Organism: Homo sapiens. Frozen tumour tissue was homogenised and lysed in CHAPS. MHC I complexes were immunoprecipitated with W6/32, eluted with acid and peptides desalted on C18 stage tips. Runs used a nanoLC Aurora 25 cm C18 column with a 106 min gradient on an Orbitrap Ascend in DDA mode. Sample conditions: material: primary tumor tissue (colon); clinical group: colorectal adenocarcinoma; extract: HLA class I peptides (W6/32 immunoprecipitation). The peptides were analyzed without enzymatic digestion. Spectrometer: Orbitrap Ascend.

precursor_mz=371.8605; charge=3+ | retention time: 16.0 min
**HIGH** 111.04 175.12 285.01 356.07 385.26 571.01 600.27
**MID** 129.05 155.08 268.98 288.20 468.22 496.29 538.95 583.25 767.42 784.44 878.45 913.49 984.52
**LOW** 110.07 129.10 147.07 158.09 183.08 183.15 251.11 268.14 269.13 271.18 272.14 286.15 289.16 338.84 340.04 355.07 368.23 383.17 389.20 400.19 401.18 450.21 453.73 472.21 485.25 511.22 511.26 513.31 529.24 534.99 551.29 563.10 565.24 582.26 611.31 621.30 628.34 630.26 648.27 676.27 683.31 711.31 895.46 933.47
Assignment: EAERDQPLR, secure, 99%
Mods: none
Formula: C45H76N16O17
Error: +2.0 ppm
Bond coverage: 8 of 8
Protein: Pre-mRNA-splicing factor SYF1 (XAB2, Q9HCS7)
Position in protein: 782-790
Protein's organism: Homo sapiens
Observed mass: 1112.560 Da
Stretches of unproven order: none
Assignments: 175.12 -> y1 +R; 288.20 -> y2 +L; 385.26 -> y3 +P; 513.31 -> y4 +Q; 628.34 -> y5 +D; 784.44 -> y6 +R; 913.49 -> y7 +E; 984.52 -> y8 +A; 158.09 -> y1-NH3; 271.18 -> y2-NH3; 368.23 -> y3-NH3; 496.29 -> y4-NH3; 611.31 -> y5-NH3; 767.42 -> y6-NH3; 183.08 -> b2-H2O; 468.22 -> b4-H2O; 583.25 -> b5-H2O; 711.31 -> b6-H2O; 383.17 -> int(ERD-H2O); 400.19 -> int(RDQ); 401.18 -> int(ERD); 472.21 -> int(AERD); 529.24 -> int(ERDQ)